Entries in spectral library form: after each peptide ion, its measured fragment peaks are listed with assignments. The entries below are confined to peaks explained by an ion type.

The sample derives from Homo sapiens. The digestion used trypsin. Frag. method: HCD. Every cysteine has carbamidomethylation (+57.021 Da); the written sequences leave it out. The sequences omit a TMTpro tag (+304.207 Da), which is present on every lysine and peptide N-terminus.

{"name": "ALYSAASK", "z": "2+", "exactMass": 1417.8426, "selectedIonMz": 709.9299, "m_z": [376.253, 489.337, 652.400, 767.459, 538.353, 881.506, 609.390, 810.468, 739.432, 930.521, 451.321, 305.215, 680.427, 1043.607, 348.258, 968.537, 624.405, 792.458, 461.341, 782.472, 721.423, 136.075, 940.540, 853.511, 950.526, 700.925, 749.451, 520.341, 912.510], "intensity": [999, 768, 562, 530, 511, 475, 439, 437, 421, 394, 353, 349, 306, 272, 269, 180, 167, 159, 119, 98, 77, 51, 41, 39, 36, 35, 32, 29, 20], "assignment": ["b1", "b2", "b3", "y5", "y2", "b6", "y3", "b5", "b4", "y6", "y1", "intact tag", "y4", "y7", "a1", "b7", "a3", "b5-H2O", "a2", "a5", "b4-H2O", "imm. Y", "a7", "a6", "b7-H2O", "p-H2O²⁺", "y5-H2O", "y2-H2O", "y6-H2O"]}
Assignment confidence: high, 99%

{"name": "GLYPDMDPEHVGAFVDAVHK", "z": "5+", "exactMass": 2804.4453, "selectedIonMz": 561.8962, "m_z": [136.075, 475.320, 110.071, 588.379, 451.320, 362.236, 294.693, 638.383, 447.326, 213.087, 120.081, 459.154, 624.357, 610.389, 185.092, 305.215, 687.447, 570.983, 673.891, 364.161, 873.510, 379.746, 219.080, 742.421, 570.646, 685.249, 209.139, 758.482, 855.967, 237.135, 855.468, 495.618, 344.228, 691.348, 227.102, 495.282, 1247.706, 344.127, 276.134, 247.074, 463.231, 850.464, 376.150, 437.260, 267.109, 486.793, 570.369, 362.101, 479.188, 595.845, 199.107, 375.201, 691.013], "intensity": [999, 663, 410, 300, 290, 277, 242, 233, 190, 176, 174, 121, 94, 83, 66, 57, 54, 54, 54, 54, 52, 46, 44, 43, 39, 36, 36, 34, 33, 32, 27, 27, 27, 27, 26, 25, 25, 23, 23, 22, 20, 19, 19, 17, 17, 17, 16, 15, 15, 14, 13, 13, 13], "assignment": ["imm. Y", "b2", "imm. H", "y2", "y1", "b1", "y2²⁺", "b3", "a2", "internal PD", "imm. F", "internal PDMD", "y9²⁺", "a3", "internal PD-CO", "intact tag", "y3", "y13³⁺ isotope", "y10²⁺", "internal PEH", "y5", "y4²⁺", "internal DM-CO", "y11²⁺", "y13³⁺", "internal PDMDPE", "internal HV-CO", "y4", "y13²⁺ isotope", "internal HV", "y13²⁺", "y11³⁺ isotope", "y3²⁺", "y16³⁺ isotope", "internal PE", "y11³⁺", "y9", "internal PDM", "internal GAF", "internal DM", "internal PEHV", "b5", "internal YPD", "y5²⁺", "internal EH", "y6²⁺", "y2-H2O", "internal DMD", "internal DPEH", "y8²⁺", "internal PE-CO", "internal VGAF", "y16³⁺"]}
Assignment confidence: high, 99%